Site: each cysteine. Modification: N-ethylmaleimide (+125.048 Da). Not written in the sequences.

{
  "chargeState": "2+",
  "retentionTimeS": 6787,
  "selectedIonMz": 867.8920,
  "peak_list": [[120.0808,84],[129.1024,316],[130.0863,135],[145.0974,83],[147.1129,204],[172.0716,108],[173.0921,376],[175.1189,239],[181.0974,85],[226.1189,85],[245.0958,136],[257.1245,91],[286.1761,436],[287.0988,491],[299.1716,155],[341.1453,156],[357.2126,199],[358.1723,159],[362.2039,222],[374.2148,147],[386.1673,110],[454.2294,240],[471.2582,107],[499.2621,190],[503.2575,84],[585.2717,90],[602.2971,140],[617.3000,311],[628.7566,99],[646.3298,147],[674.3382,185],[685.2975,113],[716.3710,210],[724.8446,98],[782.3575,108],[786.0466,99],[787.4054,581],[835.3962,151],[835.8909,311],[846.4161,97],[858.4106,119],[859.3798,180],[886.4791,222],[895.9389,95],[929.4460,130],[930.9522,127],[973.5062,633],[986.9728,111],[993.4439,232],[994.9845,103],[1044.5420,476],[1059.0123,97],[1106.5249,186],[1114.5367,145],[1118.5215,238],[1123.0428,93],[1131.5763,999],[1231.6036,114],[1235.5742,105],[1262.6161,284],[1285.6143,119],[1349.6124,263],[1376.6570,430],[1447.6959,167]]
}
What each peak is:
147.1129 y1
362.2039 y3
499.2621 y4
646.3298 y5
846.4161 y7
993.4439 y8
1106.5249 y9
1235.5742 y10
1349.6124 y11
724.8446 y12^2+
782.3575 y13^2+
172.0716 b2
287.0988 b3
386.1673 b4
129.1024 y1-H2O
130.0863 y1-NH3
929.4460 y8-CH4SO
1285.6143 y11-CH4SO
358.1723 a4
835.8909 prec-CH4SO^2+
859.3798 prec-NH3^2+
120.0808 immonium F
Plausible peptides: {"GNDVNELM[+15.9949]EAFHSQK": "confident"}
Modifications: oxidation on M8
Elemental formula: C72H111N21O27S
Precursor error: +0.9 ppm
Backbone bonds with an ion: 11 of 14
Measured neutral mass: 1733.769 Da

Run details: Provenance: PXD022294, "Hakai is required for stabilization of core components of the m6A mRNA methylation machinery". Species: Drosophila melanogaster. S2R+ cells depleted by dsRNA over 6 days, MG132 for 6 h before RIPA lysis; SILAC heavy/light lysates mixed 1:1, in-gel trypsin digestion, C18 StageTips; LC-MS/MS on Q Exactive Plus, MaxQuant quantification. The sample: strain: S2R+; material: cells; genotype: control knockdown (lacZ dsRNA). Cleaved with trypsin. Run on Q Exactive Plus, fragmented with HCD.